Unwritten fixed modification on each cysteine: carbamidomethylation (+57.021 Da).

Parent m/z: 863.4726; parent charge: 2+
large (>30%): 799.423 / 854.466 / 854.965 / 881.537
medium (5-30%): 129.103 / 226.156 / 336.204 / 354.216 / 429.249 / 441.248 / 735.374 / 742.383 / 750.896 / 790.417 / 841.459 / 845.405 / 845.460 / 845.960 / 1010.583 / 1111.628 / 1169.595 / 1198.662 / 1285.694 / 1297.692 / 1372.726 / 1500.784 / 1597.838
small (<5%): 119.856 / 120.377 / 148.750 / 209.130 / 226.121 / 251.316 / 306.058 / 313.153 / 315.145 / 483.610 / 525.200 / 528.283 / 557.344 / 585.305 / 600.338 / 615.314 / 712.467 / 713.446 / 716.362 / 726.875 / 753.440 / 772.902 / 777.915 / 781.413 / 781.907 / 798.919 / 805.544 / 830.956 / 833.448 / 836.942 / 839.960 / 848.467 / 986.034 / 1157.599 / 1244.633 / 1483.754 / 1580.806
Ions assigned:
- 429.249: y4
- 557.344: y5
- 713.446: y6
- 881.537: y8
- 1010.583: y9
- 1111.628: y10
- 1198.662: y11
- 1285.694: y12
- 1372.726: y13
- 1500.784: y14
- 750.896: y14++
- 1597.838: y15
- 799.423: y15++
- 226.156: b2
- 354.216: b3
- 441.248: b4
- 528.283: b5
- 615.314: b6
- 716.362: b7
- 845.405: b8
- 1169.595: b11
- 585.305: b11++
- 1297.692: b12
- 790.417: b15++
- 129.103: y1-H2O
- 1483.754: y14-NH3
- 742.383: y14-NH3++
- 1580.806: y15-NH3
- 209.130: b2-NH3
- 336.204: b3-H2O
- 781.413: b15-H2O++
- 781.907: b15-NH3++
- 854.466: prec-H2O++
- 854.965: prec-NH3++
- 226.121: internal PQ
- 313.153: internal PQS
Candidate sequences:
1. KPQSSSTEPARKPGQK: 99%
Molecular formula: C72H124N24O25 | Theoretical neutral mass: 1724.9169 Da | Precursor error: +7.9 ppm | Backbone bonds with an ion: 12 of 15 | Protein's organism: Homo sapiens | Stretches of unproven order: P9-A10, P13-Q15

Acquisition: The sample comes from Homo sapiens. Sample conditions: strain: HEK293; material: cells; fraction: 05. Protease: trypsin. MS/MS fragmentation: HCD.